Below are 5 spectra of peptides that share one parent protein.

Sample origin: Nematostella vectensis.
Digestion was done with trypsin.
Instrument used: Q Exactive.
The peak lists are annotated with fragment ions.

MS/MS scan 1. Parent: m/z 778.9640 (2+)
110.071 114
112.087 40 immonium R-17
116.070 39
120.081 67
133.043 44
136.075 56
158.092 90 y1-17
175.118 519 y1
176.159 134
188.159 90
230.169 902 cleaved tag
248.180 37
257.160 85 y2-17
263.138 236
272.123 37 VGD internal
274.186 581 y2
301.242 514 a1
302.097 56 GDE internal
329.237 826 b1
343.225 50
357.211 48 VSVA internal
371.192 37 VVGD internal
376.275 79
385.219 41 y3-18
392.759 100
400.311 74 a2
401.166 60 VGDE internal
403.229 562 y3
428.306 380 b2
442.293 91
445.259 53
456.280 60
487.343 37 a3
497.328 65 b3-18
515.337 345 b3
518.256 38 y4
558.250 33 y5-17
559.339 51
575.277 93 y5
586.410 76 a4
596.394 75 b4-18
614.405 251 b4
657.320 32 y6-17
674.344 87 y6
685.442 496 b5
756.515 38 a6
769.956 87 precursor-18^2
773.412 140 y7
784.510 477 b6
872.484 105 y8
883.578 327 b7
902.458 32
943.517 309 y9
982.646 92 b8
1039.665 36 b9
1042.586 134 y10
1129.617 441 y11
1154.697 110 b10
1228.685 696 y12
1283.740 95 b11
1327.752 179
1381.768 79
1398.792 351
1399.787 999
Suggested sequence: [+229.1629]-VVSVAVVVGDEVR
ID confidence: 0.99

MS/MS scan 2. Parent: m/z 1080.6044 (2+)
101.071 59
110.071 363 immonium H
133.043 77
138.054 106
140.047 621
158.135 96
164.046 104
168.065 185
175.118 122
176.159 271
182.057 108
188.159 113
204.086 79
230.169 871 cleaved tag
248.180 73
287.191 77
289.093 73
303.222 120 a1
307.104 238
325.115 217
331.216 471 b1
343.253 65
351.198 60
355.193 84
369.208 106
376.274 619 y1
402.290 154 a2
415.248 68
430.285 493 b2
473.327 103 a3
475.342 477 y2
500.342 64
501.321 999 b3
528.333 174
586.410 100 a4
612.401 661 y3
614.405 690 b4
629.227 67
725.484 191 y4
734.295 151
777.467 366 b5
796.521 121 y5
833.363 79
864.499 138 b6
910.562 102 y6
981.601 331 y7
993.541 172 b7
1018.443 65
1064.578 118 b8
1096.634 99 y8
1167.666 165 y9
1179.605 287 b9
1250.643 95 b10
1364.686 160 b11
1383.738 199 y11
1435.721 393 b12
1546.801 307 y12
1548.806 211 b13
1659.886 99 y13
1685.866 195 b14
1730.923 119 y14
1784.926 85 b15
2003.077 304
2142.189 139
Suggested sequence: [+229.1629]-TVAIYSEADANALHVK[+229.1629]
ID confidence: 0.99

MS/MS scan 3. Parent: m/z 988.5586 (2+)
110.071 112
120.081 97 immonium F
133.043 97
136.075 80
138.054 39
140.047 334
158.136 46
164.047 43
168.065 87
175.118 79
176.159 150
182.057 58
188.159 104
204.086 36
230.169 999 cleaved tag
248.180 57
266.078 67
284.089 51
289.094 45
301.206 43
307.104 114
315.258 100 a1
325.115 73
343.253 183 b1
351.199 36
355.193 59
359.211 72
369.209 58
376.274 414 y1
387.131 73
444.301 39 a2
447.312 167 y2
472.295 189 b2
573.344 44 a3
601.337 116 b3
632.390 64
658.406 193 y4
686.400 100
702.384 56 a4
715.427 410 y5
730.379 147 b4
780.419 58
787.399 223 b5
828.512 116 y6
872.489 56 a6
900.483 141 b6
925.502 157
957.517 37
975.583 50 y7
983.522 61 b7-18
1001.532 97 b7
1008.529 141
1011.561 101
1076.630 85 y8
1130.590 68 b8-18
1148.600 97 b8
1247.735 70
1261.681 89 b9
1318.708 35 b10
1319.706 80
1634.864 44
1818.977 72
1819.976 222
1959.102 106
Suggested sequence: [+229.1629]-LEEEGITFIGPNAK[+229.1629]
ID confidence: 0.99

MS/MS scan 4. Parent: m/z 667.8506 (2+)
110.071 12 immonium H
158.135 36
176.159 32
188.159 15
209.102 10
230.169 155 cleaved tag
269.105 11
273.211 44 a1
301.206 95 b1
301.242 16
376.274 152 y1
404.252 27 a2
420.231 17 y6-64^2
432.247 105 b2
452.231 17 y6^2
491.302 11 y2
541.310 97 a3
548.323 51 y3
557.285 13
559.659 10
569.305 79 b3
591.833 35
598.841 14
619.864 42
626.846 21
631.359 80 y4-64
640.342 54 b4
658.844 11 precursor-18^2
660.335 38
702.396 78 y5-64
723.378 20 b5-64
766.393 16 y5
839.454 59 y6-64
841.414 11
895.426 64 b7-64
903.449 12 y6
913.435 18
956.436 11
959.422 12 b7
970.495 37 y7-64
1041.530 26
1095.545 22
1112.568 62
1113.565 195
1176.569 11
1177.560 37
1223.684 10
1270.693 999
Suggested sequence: [+229.1629]-AMHAM[+15.9949]GDK[+229.1629]
ID confidence: 0.99

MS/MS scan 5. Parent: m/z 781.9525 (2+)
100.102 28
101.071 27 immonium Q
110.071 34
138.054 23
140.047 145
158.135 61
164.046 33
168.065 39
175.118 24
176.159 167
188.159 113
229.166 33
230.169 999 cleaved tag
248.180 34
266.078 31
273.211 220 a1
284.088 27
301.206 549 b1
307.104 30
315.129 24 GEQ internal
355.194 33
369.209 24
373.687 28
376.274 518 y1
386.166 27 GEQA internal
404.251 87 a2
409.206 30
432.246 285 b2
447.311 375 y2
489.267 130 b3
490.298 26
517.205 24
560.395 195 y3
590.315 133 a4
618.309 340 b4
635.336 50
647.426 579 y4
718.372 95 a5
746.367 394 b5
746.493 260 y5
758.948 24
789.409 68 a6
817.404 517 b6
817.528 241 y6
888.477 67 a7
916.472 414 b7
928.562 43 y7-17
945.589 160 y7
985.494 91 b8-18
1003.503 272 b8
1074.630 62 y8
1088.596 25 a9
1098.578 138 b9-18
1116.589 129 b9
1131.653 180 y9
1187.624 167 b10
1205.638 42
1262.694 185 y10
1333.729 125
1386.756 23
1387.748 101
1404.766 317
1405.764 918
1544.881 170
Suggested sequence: [+229.1629]-AMGEQAVSLAK[+229.1629]
ID confidence: 0.99

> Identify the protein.
Propionyl-CoA carboxylase alpha chain, mitochondrial (NEMVEDRAFT_v1g171935, A7SLP5).

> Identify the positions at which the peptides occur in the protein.
TVAIYSEADANALHVK (75-90), LEEEGITFIGPNAK (142-155), AMHAMGDK (156-163), AMGEQAVSLAK (290-300), VVSVAVVVGDEVR (647-659).

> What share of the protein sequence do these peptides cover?
covered=62; length=710 residues; coverage=9%